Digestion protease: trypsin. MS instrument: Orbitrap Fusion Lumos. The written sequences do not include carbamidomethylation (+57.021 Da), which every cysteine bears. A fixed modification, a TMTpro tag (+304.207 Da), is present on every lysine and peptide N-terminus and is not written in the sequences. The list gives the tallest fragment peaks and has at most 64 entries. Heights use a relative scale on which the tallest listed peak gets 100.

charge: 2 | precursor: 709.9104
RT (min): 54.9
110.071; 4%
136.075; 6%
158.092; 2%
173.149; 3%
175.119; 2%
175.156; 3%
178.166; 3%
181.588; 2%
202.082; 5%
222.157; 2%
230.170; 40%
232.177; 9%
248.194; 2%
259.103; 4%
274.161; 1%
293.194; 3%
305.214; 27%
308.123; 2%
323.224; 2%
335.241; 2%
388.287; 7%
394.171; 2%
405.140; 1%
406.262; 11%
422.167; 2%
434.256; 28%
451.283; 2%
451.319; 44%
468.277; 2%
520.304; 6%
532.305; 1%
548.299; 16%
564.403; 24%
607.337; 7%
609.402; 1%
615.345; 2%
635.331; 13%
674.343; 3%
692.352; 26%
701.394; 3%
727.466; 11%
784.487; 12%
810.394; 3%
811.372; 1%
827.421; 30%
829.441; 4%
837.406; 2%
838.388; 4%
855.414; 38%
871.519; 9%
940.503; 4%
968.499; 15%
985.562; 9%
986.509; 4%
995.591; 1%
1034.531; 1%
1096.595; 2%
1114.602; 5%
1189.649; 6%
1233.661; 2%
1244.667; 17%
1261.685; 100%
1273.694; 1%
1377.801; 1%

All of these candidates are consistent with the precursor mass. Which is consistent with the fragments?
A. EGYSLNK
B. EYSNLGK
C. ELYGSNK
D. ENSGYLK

ENSGYLK, labeled D. Matched b and y ion counts: 4 for A, 4 for B, 4 for C and 12 for D.

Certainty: confident, 99%
Fragment annotation: immonium Y = 136.08, int NS = 202.08, int NSG = 259.10, intact tag = 305.21, int SGY = 308.12, a1 = 406.26, int NSGY = 422.17, b1 = 434.26, y1 = 451.32, a2 = 520.30, b2 = 548.30, y2 = 564.40, a3 = 607.34, b3 = 635.33, b4-H2O = 674.34, b4 = 692.35, parent-NH3 2+ = 701.39, y3 = 727.47, y4 = 784.49, a5 = 827.42, b5-H2O = 837.41, b5-NH3 = 838.39, b5 = 855.41, y5 = 871.52, a6 = 940.50, b6 = 968.50, y6 = 985.56